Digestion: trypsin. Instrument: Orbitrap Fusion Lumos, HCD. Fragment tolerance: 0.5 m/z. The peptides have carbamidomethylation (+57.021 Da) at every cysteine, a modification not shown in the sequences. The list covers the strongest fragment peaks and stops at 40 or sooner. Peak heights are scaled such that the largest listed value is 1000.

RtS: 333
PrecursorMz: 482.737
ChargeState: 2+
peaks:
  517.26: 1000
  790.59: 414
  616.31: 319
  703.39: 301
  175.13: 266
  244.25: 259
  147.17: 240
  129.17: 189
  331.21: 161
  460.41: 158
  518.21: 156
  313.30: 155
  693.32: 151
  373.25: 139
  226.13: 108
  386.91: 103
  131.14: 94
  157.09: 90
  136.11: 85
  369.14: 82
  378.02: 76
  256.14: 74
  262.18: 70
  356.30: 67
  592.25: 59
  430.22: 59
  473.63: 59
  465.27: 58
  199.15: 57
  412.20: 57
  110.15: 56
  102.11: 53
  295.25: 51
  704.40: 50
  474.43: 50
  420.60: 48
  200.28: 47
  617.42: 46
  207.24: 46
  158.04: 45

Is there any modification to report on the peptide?
No modification to report.

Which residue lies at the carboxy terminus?
Arginine, R.

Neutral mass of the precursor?
963.459 Da, found by subtracting 1.00728 from the m/z and multiplying the difference by 2.

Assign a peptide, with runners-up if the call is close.
1. SSSSVGSPTR: almost certain

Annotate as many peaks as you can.
  147.17 a2
  157.09 b2-H2O or y1-H2O
  175.13 b2 or y1
  244.25 b3-H2O
  262.18 b3
  331.21 b4-H2O
  356.30 y3-NH3
  373.25 y3
  386.91 y8-H2O^2+
  430.22 b5-H2O
  460.41 y4
  517.26 y5
  518.21 y5 M+1
  592.25 b7
  616.31 y6
  617.42 y6 M+1
  703.39 y7
  704.40 y7 M+1
  790.59 y8

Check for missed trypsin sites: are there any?
The peptide contains none.

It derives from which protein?
Protein TANC2 (TANC2, Q9HCD6, Homo sapiens), residues 1470 to 1479.

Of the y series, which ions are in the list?
y3, y4, y5, y6, y7 and y8.

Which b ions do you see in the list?
b3 and b7.